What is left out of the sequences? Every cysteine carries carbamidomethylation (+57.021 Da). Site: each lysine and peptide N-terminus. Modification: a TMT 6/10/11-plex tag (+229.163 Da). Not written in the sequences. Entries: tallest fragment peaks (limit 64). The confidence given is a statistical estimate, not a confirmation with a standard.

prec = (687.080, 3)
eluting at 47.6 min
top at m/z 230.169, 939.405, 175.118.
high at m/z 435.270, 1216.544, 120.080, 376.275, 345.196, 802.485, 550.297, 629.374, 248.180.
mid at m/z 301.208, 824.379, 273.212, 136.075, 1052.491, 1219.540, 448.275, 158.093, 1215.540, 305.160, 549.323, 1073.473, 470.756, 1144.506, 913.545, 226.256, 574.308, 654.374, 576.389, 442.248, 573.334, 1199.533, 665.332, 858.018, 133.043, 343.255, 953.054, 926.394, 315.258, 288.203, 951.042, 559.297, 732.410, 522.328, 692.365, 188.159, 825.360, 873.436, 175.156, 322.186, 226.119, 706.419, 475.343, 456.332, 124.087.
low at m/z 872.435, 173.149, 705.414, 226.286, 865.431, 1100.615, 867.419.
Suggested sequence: N(deam)VDILKDPETVK
Match probability: 99%
Runners-up: none in contention
PTMs: deamidation on N1 | Formula: C84[13C]12H162N17[15N]3O28 | Calculated monoisotopic mass: 2058.2181 Da | Bond coverage: 5 of 11 | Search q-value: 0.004 | Observed mass: 2058.218 Da
Explained peaks: whole tag = 230.169; b_1 = 345.196; y_1 = 376.275; y_2 = 475.343; y_3 = 576.389; b_7 2+ = 629.374; y_5 = 802.485; y_11 2+ = 858.018

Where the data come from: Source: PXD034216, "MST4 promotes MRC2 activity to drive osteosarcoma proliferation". Sample source (organism): Homo sapiens. The peptides result from digestion with trypsin. Instrument: Orbitrap Fusion; fragmentation: HCD.